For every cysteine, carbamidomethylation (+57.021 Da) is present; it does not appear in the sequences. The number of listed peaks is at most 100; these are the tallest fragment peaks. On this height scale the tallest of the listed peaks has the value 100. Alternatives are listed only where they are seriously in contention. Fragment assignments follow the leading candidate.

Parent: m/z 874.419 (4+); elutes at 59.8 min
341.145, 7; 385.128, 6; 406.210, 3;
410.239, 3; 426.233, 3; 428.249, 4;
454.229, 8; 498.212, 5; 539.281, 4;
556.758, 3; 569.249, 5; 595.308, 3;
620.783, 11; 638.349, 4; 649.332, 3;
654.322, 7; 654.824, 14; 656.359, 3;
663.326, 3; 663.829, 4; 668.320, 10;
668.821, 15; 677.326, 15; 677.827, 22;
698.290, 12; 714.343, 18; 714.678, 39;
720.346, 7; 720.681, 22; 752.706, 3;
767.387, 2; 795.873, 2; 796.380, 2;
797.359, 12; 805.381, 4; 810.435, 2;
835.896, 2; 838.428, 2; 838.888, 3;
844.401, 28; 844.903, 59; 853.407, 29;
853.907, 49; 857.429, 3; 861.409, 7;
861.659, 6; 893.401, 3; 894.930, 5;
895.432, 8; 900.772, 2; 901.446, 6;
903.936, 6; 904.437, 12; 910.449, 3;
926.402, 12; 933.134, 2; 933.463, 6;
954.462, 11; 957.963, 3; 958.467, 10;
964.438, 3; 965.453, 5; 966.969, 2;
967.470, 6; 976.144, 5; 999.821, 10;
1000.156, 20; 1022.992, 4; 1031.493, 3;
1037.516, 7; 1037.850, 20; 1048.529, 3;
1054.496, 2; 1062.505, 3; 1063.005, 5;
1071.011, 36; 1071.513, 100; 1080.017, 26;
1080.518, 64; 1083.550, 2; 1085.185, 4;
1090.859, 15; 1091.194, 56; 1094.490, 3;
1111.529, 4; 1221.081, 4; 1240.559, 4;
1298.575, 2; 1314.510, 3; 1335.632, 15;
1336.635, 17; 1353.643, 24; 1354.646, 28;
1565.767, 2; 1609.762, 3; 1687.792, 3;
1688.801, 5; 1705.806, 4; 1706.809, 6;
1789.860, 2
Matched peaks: no ion series assigned
Top hit: no peptide assigned
Observed mass: 3493.647 Da

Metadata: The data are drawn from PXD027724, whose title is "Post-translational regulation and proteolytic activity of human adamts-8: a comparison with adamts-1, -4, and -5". Organism(s): Homo sapiens. The study characterises the regulation and substrates of the secreted protease ADAMTS8 and compares it with ADAMTS1, 4 and 5. Recombinant osteopontin was digested in vitro with purified ADAMTS8 for 2 h or 24 h, and the cleavage products were analysed by LC-MS/MS to map cleavage sites using semi-tryptic peptides. Conditions of this sample: material: recombinant osteopontin in vitro digest; treatment: ADAMTS8 digestion. Proteolysis: trypsin. For these measurements the instrument was Orbitrap Fusion Lumos and fragmentation was done by CID.